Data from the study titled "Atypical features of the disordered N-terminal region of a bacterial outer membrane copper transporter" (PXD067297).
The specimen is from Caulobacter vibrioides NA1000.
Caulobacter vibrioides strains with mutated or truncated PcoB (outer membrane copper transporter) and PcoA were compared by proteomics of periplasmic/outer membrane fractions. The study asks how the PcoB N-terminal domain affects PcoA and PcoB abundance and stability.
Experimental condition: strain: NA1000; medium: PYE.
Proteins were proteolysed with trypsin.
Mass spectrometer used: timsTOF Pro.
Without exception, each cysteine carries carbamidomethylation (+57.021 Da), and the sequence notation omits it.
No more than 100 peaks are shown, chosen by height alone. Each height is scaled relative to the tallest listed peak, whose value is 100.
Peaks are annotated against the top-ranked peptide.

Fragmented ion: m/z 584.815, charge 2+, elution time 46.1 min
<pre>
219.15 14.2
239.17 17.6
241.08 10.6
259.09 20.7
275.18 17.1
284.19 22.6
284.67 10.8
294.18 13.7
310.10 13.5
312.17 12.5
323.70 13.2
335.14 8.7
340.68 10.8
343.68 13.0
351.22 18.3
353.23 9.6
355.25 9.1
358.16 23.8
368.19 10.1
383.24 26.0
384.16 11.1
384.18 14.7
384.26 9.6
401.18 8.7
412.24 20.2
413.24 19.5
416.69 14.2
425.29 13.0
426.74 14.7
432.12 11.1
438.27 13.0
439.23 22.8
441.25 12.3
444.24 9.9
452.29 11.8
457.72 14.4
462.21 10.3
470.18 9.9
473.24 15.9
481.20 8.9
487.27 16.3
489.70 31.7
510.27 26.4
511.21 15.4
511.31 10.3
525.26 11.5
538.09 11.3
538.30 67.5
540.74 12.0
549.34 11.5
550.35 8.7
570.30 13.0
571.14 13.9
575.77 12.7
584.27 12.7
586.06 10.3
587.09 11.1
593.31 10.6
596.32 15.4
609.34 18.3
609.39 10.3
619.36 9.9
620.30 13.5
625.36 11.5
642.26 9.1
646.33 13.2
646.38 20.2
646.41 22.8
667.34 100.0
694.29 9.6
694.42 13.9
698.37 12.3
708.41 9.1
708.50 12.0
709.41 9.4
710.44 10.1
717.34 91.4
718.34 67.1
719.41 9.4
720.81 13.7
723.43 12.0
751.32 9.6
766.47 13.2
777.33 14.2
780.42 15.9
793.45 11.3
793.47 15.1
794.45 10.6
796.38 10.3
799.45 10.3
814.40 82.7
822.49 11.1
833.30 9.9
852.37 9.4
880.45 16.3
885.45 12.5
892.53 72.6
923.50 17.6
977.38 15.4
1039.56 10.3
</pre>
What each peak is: [(620.30, "y5"), (717.34, "y6 +P"), (814.40, "y7 +P"), (885.45, "y8 +A"), (284.19, "b3 +IAV"), (452.29, "b5 +AP"), (549.34, "b6 +P"), (646.41, "b7 +P"), (793.47, "b8 +F"), (892.53, "b9 +V"), (259.09, "y2-H2O"), (358.16, "y3-H2O"), (796.38, "y7-H2O"), (473.24, "int. PFVE"), (538.30, "int. PPPFV"), (550.35, "b6 13C"), (718.34, "y6 13C")]
Proposed peptides:
#1 IAVAPPPFVEE, probability 0.99
Mods: none; Elemental formula: C56H85N11O16; Calculated monoisotopic mass: 1167.6176 Da; Cleavages seen: 7 of 10; Protein: Ribonuclease E (rne, A0A0H3CAR6); Residues: 550-560; Observed mass: 1167.615 Da; Termini: one end was not made by the enzyme